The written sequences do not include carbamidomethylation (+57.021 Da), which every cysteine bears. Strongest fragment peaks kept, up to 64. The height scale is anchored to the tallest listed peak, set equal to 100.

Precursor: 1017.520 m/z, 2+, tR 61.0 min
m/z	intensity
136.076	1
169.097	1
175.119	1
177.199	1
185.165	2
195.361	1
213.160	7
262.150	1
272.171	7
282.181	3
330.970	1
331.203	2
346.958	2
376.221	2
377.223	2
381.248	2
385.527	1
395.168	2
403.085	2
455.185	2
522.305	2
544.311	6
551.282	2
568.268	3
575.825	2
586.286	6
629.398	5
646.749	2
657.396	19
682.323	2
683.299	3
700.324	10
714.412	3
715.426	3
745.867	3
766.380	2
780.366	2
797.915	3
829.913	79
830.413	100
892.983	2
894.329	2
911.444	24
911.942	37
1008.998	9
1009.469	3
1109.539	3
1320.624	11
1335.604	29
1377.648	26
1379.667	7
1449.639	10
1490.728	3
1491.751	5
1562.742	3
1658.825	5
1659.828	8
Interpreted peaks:
m/z 136.076: immonium Y
m/z 169.097: PA internal
m/z 175.119: y1
m/z 185.165: a2
m/z 213.160: b2
m/z 272.171: y2
m/z 282.181: PAL internal
m/z 376.221: b3
m/z 544.311: b5
m/z 551.282: PALGPD internal
m/z 629.398: a6
m/z 657.396: b6
m/z 714.412: b7
m/z 745.867: y14^2
m/z 780.366: y6
m/z 797.915: y16-CH4SO^2
m/z 829.913: y16^2
m/z 830.413: y16^2 isotope
m/z 911.444: y17^2
m/z 911.942: y17^2 isotope
m/z 1008.998: prec-NH3^2
m/z 1320.624: y12
m/z 1377.648: y13
m/z 1490.728: y14
m/z 1658.825: y16
m/z 1659.828: y16 isotope
Proposed sequence: VLYPALGPDGSALFDM(ox)VPR
Match confidence: 0.90
Other candidates: none found
Modified residues: oxidation on M16; Elemental formula: C93H144N22O27S; Calculated monoisotopic mass: 2033.0292 Da; Bond coverage: 8 of 18; Measured neutral mass: 2033.025 Da; Order not fixed by the main ion series: V1-L2, P4-A5, P8-L13, F14-V17

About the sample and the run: The sample was obtained from Homo sapiens. Protein digestion was performed with trypsin. MS2 fragmentation method: HCD.